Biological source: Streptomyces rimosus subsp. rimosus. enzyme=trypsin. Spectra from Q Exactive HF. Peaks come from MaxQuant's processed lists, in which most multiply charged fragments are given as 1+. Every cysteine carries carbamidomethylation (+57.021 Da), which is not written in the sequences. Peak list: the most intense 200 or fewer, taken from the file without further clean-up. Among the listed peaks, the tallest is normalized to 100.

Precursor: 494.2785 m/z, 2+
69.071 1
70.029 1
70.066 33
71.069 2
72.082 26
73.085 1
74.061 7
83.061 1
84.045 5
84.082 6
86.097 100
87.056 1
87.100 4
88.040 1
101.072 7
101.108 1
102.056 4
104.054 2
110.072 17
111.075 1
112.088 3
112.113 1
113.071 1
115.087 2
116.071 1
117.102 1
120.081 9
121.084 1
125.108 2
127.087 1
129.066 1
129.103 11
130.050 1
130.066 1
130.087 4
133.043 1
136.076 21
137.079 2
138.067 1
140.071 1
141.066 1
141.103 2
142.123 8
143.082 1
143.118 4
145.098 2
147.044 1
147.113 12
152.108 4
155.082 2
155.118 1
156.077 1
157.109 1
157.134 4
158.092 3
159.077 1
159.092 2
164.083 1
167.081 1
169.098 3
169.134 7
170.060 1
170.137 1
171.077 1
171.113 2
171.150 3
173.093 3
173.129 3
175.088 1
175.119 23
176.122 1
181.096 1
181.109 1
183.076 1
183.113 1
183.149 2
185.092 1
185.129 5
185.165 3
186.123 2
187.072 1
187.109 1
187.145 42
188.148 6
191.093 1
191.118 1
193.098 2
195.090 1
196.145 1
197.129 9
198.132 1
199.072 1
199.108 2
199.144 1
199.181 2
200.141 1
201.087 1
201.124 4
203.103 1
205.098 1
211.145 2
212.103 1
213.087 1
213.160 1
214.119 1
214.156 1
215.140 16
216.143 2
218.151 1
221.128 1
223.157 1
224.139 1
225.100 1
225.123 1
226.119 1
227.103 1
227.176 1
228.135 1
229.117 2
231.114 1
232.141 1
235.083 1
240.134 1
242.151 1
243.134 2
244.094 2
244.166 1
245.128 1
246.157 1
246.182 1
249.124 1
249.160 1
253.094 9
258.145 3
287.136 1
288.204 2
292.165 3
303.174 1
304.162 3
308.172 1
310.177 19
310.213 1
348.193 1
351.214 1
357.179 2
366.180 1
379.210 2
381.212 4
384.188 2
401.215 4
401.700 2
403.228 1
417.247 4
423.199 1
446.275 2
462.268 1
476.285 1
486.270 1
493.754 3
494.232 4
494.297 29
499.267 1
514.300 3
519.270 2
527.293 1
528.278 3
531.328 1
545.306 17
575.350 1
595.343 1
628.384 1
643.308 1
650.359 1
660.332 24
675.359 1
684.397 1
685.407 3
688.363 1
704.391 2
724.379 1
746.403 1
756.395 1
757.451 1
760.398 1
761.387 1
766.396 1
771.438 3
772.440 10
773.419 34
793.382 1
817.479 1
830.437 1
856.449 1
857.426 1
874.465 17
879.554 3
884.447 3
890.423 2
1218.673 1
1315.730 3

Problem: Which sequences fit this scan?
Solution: LTLDQLER 99%

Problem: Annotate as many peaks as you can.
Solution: 74.061 (imm. T) | 84.045 (imm. E-H2O) | 86.097 (imm. L/I) | 87.100 (imm. L/I M+1) | 88.040 (imm. D) | 101.072 (imm. Q) | 102.056 (imm. E) | 112.088 (imm. R-NH3) | 157.109 (y1-H2O) | 158.092 (y1-NH3) | 175.119 (y1) | 176.122 (y1 M+1) | 187.145 (a2) | 188.148 (a2 M+1) | 197.129 (b2-H2O) | 198.132 (b2-H2O M+1) | 201.124 (internal LD-CO) | 214.156 (internal QL-CO) | 215.140 (b2) | 216.143 (b2 M+1) | 225.123 (internal LE-H2O) | 229.117 (internal LD) | 242.151 (internal QL) | 243.134 (internal LE) | 244.094 (internal DQ) | 287.136 (y2-NH3) | 304.162 (y2) | 310.213 (b3-H2O) | 357.179 (internal LDQ) | 417.247 (y3) | 527.293 (y4-H2O) | 528.278 (y4-NH3) | 545.306 (y4) | 643.308 (y5-NH3) | 660.332 (y5) | 684.397 (b6) | 756.395 (y6-NH3) | 773.419 (y6) | 856.449 (y7-H2O) | 874.465 (y7)

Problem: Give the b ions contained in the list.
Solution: b2 and b6.

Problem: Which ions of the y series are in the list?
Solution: y1, y2, y3, y4, y5, y6 and y7.

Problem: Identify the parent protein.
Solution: site-specific DNA-methyltransferase (adenine-specific) (SRIMR7_20875, A0ABY3Z3A6), residues 4 to 11.